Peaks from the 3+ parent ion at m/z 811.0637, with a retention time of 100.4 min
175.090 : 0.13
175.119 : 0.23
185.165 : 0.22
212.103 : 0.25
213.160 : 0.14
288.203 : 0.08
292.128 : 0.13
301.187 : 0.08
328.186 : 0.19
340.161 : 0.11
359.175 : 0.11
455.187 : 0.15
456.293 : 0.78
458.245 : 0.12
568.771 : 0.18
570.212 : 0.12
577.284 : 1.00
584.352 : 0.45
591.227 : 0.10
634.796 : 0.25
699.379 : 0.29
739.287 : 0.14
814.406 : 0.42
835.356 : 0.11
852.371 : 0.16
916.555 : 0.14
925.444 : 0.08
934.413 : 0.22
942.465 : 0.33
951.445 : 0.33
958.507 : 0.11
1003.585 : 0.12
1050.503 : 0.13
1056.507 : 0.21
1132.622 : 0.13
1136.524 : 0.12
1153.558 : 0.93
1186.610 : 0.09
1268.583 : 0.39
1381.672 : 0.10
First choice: AMYQNMLVVIDPNQDDQPALR (secure)
PTMs: none
Elemental formula: C104H167N29O34S2
Error: +0.9 ppm
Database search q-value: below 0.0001
Protein: Universal stress protein E (uspE, P0AAC2)
Position in protein: 2-22
Taxon: Escherichia coli
Observed mass: 2430.169 Da
Order not shown by the fragments: A1-M6, P18-A19
Fragment ions:
175.090 : 0.13 a2
175.119 : 0.23 y1
185.165 : 0.22 internal LV-CO
212.103 : 0.25 internal PN
213.160 : 0.14 internal LV
288.203 : 0.08 y2
292.128 : 0.13 internal YQ
301.187 : 0.08 unknown
328.186 : 0.19 internal VID
340.161 : 0.11 internal PNQ
359.175 : 0.11 internal NML
455.187 : 0.15 internal DPNQ
456.293 : 0.78 y4
458.245 : 0.12 internal NMLV
568.771 : 0.18 y10-NH3++
570.212 : 0.12 internal PNQDD
577.284 : 1.00 y10++
584.352 : 0.45 y5
591.227 : 0.10 b5-NH3
634.796 : 0.25 y11++
699.379 : 0.29 y6
739.287 : 0.14 b6
814.406 : 0.42 y7
835.356 : 0.11 b7-NH3
852.371 : 0.16 b7
916.555 : 0.14 unknown
925.444 : 0.08 y8-NH3
934.413 : 0.22 b8-NH3
942.465 : 0.33 y8
951.445 : 0.33 b8
958.507 : 0.11 unknown
1003.585 : 0.12 unknown
1050.503 : 0.13 b9
1056.507 : 0.21 y9
1132.622 : 0.13 unknown
1136.524 : 0.12 y10-NH3
1153.558 : 0.93 y10
1186.610 : 0.09 unknown
1268.583 : 0.39 y11
1381.672 : 0.10 y12

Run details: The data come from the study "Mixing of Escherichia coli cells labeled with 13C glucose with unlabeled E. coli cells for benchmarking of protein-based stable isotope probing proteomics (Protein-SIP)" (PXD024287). Biological source: Escherichia coli. The sample: strain: K-12; material: cell pellet; medium: M9 minimal medium with glucose. Digestion protease: trypsin. Run on Q Exactive Plus, fragmented with HCD.